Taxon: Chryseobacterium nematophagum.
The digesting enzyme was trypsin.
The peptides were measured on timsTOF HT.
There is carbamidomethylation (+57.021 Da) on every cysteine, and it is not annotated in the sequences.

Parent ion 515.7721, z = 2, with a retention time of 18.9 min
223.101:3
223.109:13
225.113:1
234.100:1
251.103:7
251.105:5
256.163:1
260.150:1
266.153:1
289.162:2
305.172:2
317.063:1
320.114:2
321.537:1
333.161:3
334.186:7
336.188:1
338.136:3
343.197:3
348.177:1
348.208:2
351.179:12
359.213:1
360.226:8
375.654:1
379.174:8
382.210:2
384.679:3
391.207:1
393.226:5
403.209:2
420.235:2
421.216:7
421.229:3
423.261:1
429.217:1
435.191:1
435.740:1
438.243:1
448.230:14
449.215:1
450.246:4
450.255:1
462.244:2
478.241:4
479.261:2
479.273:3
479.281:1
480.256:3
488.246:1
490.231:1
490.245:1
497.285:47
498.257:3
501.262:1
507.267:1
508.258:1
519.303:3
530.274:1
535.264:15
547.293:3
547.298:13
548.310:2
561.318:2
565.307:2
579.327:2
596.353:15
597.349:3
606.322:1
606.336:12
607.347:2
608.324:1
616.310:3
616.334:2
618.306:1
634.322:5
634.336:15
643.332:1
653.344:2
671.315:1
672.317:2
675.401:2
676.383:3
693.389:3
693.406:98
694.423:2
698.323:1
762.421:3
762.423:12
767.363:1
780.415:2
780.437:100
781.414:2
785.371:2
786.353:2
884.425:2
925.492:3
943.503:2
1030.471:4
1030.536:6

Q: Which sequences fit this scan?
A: SYSPVHNVK
Certainty: firm, 99%

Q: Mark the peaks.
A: y7+ 780.437 | y6+ 693.406 | y4+ 497.285 | y5+ 596.353 | int. PVHN 448.230 | int. PVHNV 547.298 | a2+ 223.109 | y7-H2O+ 762.423 | int. VHN 351.179 | y3+ 360.226 | int. PVH 334.186 | b2+ 251.103 | precursor+ 1030.536 | int. VHNV 450.246 | y8-H2O+ 925.492 | y4-H2O+ 479.273 | y4-NH3+ 480.256 | y3-NH3+ 343.197 | y6-NH3+ 676.383 | b3+ 338.136 | y5-NH3+ 579.327 | y8+ 943.503 | y7-NH3++ 382.210 | b8+ 884.425 | b4+ 435.191 | b6+ 671.315

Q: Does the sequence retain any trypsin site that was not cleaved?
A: There are none.